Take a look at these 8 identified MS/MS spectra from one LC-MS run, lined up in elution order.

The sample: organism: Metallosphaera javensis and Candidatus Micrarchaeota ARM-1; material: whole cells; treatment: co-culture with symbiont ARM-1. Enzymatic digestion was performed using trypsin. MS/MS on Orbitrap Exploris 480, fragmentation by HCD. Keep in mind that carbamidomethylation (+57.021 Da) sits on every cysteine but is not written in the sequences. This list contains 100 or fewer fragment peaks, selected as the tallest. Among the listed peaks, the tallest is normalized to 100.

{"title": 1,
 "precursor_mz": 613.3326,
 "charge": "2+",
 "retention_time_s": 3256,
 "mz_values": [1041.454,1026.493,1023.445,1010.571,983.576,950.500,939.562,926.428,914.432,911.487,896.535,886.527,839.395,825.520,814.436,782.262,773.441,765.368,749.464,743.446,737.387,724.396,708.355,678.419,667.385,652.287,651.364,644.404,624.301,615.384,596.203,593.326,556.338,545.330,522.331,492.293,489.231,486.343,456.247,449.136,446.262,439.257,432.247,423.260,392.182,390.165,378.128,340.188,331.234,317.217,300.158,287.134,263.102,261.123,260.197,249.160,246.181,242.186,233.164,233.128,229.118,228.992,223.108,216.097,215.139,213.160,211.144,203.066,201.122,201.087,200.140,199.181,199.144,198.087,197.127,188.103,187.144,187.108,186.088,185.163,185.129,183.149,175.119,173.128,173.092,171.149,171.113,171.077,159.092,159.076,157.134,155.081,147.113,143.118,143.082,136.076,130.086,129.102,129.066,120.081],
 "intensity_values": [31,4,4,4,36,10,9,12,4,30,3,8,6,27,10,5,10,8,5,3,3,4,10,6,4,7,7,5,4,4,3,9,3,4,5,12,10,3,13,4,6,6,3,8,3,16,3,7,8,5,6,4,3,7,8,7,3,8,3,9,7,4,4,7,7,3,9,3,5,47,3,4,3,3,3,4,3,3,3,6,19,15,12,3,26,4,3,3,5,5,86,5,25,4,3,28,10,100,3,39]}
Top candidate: AEIPYEVYLK via the M+1 peak
Confidence: fairly high
Other contenders: none close
Annotated peaks:
y1-H2O: 129.102
y1-NH3: 130.086
imm(Y): 136.076
y1: 147.113
a2: 173.092
b2: 201.087
y2-H2O: 242.186
y2: 260.197
int(EIP): 340.188
int(PYE): 390.165
int(YEV): 392.182
y3: 423.260
y7(2+): 456.247
int(PYEV): 489.231
y4: 522.331
y5: 651.364
y6: 814.436
y7: 911.487

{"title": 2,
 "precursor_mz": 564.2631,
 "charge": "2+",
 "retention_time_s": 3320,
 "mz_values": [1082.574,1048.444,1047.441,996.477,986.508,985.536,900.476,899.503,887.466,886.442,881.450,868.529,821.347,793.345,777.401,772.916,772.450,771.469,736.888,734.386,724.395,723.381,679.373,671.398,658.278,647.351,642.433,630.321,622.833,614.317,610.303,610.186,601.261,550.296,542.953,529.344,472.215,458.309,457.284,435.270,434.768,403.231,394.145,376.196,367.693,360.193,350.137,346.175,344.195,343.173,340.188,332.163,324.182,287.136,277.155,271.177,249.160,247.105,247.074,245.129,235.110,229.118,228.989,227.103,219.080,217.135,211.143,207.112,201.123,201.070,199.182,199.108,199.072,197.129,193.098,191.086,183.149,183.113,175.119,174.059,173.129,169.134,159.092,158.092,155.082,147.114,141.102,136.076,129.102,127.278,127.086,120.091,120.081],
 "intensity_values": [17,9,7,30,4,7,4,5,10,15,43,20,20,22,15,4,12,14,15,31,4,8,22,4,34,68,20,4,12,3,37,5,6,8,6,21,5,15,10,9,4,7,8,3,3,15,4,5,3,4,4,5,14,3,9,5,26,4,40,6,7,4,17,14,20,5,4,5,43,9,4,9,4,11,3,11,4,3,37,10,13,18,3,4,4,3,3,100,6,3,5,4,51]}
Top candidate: MDFSPFVER
Confidence: high
Other contenders: none close
Annotated peaks:
imm(F): 120.081
y1-NH3: 158.092
y1: 175.119
a2: 219.080
b2: 247.074
y2-NH3: 287.136
y5(2+): 324.182
int(FSP): 332.163
int(PFV): 344.195
int(DFS): 350.137
y6(2+): 367.693
b3: 394.145
y3: 403.231
y4: 550.296
y5-NH3: 630.321
y5: 647.351
y6: 734.386
y7: 881.450
y8: 996.477
Looks chimeric with: RADEEGYPEIAGLLR (3+, m/z 563.62): b3 343.173, y4 458.309, b4 472.215, y5 529.344, b5 601.261, y6 642.433, b6 658.278, y7 771.469, b7 821.347, y8 868.529, b9 1047.441

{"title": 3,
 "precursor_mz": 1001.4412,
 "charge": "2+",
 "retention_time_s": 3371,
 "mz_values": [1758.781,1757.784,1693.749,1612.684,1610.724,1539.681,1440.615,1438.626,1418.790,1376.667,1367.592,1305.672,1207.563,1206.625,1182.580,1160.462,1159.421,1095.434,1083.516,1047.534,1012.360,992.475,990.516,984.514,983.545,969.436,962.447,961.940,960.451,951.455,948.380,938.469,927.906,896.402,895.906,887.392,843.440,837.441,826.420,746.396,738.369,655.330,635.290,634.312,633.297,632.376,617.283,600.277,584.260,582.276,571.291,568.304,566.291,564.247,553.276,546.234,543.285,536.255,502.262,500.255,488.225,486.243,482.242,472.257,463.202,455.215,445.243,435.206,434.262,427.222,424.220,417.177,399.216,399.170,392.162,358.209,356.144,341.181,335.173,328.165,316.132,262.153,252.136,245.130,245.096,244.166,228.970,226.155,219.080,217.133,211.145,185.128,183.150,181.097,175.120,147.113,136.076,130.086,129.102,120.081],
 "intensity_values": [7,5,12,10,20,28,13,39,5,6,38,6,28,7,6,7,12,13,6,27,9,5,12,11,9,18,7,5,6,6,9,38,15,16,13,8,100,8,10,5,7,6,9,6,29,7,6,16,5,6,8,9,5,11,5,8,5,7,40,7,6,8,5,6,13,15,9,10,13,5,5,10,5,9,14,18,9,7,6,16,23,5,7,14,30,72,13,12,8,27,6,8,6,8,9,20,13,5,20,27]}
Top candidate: FPM(ox)ATACCGFPLMGSNPK
Confidence: high
Other contenders: none close
Annotated peaks:
imm(F): 120.081
y1-H2O: 129.102
y1-NH3: 130.086
y1: 147.113
int(PL-CO): 183.150
int(PL): 211.145
a2: 217.133
int(M(ox)A): 219.080
y2-H2O: 226.155
y2: 244.166
int(PM(ox)): 245.096
b2: 245.130
int(PM(ox)A): 316.132
b3-CH4SO: 328.165
y3-NH3: 341.181
y3: 358.209
b3: 392.162
y4-H2O: 427.222
a4: 435.206
y4: 445.243
b4: 463.202
int(PLMGS): 486.243
b5-CH4SO: 500.255
y5: 502.262
a5: 536.255
b5-H2O: 546.234
b5: 564.247
b6-CH4SO: 571.291
int(PLMGSN): 600.277
b6-H2O: 617.283
y6: 633.297
b6: 635.290
y7: 746.396
y8-NH3: 826.420
y8: 843.440
y17-CH4SO(2+): 895.906
y17-CH4SO(2+) M+1: 896.402
y17(2+): 927.906
precursor-CH4SO(2+): 969.436
y9: 990.516
b9: 1012.360
y10: 1047.534
b10-CH4SO: 1095.434
b10: 1159.421
y11: 1207.563
y12: 1367.592
y13: 1438.626
y14: 1539.681
y15: 1610.724
y16-CH4SO: 1693.749

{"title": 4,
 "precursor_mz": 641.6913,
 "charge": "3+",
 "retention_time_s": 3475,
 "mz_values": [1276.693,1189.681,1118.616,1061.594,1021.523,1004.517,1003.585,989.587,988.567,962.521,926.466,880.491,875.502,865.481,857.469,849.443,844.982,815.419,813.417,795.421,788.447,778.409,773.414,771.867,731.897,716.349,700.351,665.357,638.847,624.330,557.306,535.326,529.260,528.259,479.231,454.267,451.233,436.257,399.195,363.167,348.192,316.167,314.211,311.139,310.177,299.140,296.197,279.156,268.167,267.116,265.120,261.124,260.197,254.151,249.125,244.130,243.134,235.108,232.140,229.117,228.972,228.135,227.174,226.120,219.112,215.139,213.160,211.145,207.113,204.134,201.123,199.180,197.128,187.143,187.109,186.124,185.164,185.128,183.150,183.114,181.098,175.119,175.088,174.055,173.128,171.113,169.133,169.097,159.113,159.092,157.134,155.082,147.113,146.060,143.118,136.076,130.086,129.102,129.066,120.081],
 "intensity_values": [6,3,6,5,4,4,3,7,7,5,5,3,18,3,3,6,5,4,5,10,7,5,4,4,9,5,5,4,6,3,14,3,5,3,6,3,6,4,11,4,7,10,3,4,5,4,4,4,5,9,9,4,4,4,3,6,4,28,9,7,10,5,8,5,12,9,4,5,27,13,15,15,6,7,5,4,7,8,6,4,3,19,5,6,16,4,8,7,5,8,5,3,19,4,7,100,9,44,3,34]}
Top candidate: YALLSVSADKPITFNVGK
Confidence: high
Other contenders: none close
Annotated peaks:
imm(F): 120.081
y1-H2O: 129.102
y1-NH3: 130.086
imm(Y): 136.076
y1: 147.113
y2-H2O: 186.124
y2-NH3: 187.109
y2: 204.134
a2: 207.113
b2: 235.108
b3: 348.192
int(TFN): 363.167
int(DKPI): 454.267
y12(2+): 638.847
y6: 665.357
y14(2+): 731.897
y15(2+): 788.447
y16(2+): 844.982
y8: 875.502
y17(2+): 880.491
y9: 1003.585
y10: 1118.616
y11: 1189.681
y12: 1276.693

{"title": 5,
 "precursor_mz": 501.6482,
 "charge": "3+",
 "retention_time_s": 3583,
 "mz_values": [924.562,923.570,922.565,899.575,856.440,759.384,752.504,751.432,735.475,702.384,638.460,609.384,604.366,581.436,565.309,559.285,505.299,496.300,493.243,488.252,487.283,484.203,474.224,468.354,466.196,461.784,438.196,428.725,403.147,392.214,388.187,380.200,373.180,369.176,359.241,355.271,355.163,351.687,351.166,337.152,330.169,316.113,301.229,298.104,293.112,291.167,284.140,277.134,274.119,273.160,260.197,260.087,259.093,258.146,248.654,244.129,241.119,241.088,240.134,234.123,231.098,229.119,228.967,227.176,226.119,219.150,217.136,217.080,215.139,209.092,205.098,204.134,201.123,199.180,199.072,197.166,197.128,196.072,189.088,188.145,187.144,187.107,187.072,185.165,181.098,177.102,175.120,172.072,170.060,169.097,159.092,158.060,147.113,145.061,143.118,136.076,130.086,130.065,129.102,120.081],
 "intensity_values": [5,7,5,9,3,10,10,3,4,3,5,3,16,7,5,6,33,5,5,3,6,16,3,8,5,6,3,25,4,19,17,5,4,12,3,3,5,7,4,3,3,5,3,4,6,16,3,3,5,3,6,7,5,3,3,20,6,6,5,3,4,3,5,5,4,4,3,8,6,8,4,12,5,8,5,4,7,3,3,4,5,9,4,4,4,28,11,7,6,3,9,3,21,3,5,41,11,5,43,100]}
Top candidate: KLLLIGNFVLTSGK
Confidence: high
Other contenders: none close
Annotated peaks:
imm(F): 120.081
y1-H2O: 129.102
y1-NH3: 130.086
y1: 147.113
y2-NH3: 187.107
y2: 204.134
y3: 291.167
b3: 355.271
y4: 392.214
b4: 468.354
y5-H2O: 487.283
y5: 505.299
b5: 581.436
y6: 604.366
b6: 638.460
b7-NH3: 735.475
y7: 751.432
b7: 752.504
b8: 899.575

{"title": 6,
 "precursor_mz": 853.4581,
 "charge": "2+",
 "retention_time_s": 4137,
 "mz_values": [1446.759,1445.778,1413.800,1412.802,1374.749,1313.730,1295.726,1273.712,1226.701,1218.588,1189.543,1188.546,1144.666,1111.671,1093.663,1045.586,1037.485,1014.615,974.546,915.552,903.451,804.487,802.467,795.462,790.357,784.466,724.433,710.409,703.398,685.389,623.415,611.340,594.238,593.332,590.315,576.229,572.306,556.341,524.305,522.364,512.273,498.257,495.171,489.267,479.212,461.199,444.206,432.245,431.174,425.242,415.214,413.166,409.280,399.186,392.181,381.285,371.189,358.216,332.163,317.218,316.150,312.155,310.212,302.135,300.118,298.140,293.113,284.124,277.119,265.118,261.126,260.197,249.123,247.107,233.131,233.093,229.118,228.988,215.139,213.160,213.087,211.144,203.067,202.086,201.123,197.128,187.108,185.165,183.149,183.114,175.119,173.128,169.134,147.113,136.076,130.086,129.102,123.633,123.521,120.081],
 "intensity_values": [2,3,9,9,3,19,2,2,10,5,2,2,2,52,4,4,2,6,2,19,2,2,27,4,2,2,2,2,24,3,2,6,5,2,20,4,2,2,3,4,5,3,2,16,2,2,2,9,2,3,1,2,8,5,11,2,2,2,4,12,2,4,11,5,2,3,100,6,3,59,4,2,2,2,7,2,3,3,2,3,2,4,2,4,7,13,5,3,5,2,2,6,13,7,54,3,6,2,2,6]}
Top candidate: M(ox)IATEVAEQVSSLAIK
Confidence: fairly high
Other contenders: none close
Annotated peaks:
y1-H2O: 129.102
y1-NH3: 130.086
y1: 147.113
b2-CH4SO: 197.128
a2: 233.131
y2: 260.197
b2: 261.126
b3: 332.163
b5-CH4SO: 498.257
y9: 974.546
y10: 1045.586
y11: 1144.666
y12: 1273.712
y13: 1374.749
y14: 1445.778

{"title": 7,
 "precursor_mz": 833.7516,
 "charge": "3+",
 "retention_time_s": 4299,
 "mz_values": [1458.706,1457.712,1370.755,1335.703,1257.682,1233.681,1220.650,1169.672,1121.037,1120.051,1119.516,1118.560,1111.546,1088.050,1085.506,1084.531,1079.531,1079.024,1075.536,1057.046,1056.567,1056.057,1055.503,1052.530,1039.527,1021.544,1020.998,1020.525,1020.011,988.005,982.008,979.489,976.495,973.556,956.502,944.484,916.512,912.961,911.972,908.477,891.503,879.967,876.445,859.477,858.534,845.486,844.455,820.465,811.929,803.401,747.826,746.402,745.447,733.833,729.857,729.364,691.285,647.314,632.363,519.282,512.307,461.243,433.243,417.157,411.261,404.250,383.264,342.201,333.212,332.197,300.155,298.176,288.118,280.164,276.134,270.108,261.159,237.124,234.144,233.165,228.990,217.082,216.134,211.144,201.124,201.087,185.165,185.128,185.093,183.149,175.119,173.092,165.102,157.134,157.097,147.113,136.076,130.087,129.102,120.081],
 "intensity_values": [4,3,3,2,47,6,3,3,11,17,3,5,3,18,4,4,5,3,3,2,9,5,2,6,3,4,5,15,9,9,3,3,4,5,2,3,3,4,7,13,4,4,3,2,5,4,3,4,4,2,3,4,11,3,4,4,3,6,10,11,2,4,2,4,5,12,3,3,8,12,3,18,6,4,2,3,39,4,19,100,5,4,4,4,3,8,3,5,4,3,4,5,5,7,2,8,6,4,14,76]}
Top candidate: FIAESEAEM(ox)NKIM(ox)DIIIDAVSK
Confidence: high
Other contenders: none close
Annotated peaks:
imm(F): 120.081
y1-H2O: 129.102
y1-NH3: 130.087
y1: 147.113
int(IA-CO): 157.134
int(AE-CO): 173.092
int(IA): 185.128
int(AE): 201.087
y2-H2O: 216.134
int(ES): 217.082
a2: 233.165
y2: 234.144
b2: 261.159
int(AES-H2O): 270.108
int(AES): 288.118
int(IDA): 300.155
b3: 332.197
y3: 333.212
int(DII): 342.201
y4: 404.250
a4: 433.243
b4: 461.243
y5: 519.282
y6: 632.363
y7: 745.447
y14(2+): 811.929
y15-CH4SO(2+): 844.455
y8: 858.534
y15(2+): 876.445
y16-CH4SO(2+): 879.967
y16(2+): 911.972
y9: 973.556
y17(2+): 976.495
y18-CH4SO(2+): 988.005
y18(2+): 1020.011
y19-CH4SO(2+): 1052.530
y19-H2O(2+): 1075.536
y19(2+): 1084.531
y20-CH4SO(2+): 1088.050
y20-NH3(2+): 1111.546
y20(2+): 1120.051
y11: 1233.681

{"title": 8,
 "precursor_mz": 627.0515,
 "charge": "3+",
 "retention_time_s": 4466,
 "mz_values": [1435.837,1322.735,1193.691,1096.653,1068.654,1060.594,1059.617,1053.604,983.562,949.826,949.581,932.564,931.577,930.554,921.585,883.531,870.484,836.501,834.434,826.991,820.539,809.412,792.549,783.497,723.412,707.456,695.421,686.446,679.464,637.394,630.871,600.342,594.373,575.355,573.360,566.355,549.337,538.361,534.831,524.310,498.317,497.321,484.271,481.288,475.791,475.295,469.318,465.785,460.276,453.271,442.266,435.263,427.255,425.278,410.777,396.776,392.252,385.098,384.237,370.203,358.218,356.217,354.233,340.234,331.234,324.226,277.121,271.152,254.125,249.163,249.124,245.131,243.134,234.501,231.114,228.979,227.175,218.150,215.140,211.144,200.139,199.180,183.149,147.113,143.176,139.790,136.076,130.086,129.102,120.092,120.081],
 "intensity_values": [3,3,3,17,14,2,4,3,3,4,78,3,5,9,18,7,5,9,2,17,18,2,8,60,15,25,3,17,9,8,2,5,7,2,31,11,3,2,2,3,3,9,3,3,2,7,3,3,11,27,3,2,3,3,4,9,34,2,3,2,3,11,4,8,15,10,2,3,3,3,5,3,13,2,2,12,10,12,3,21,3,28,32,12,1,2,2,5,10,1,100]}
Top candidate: LLNRPLLEFPILELAK
Confidence: high
Other contenders: none close
Annotated peaks:
imm(F): 120.081
y1-H2O: 129.102
y1-NH3: 130.086
y1: 147.113
int(PL-CO): 183.149
a2: 199.180
y2-H2O: 200.139
int(PL): 211.144
int(LE-CO): 215.140
y2: 218.150
b2: 227.175
int(LE): 243.134
int(FP): 245.131
b4(2+): 249.163
int(NR): 271.152
int(PLL): 324.226
y3: 331.234
b6(2+): 354.233
int(LLE): 356.217
int(LNR): 384.237
y7(2+): 392.252
b7(2+): 410.777
int(LELA): 427.255
y4-H2O: 442.266
int(PLLE): 453.271
y4: 460.276
y8(2+): 465.785
b8(2+): 475.295
int(LNRP): 481.288
b4: 497.321
int(PILEL): 566.355
y5: 573.360
b5: 594.373
int(PLLEF): 600.342
int(PILELA): 637.394
a6: 679.464
y6: 686.446
b6: 707.456
y7: 783.497
a7: 792.549
b7: 820.539
y14(2+): 826.991
y15(2+): 883.531
a8: 921.585
b8-H2O: 931.577
b8-NH3: 932.564
b8: 949.581
y9: 1059.617
a9: 1068.654
b9: 1096.653
b10: 1193.691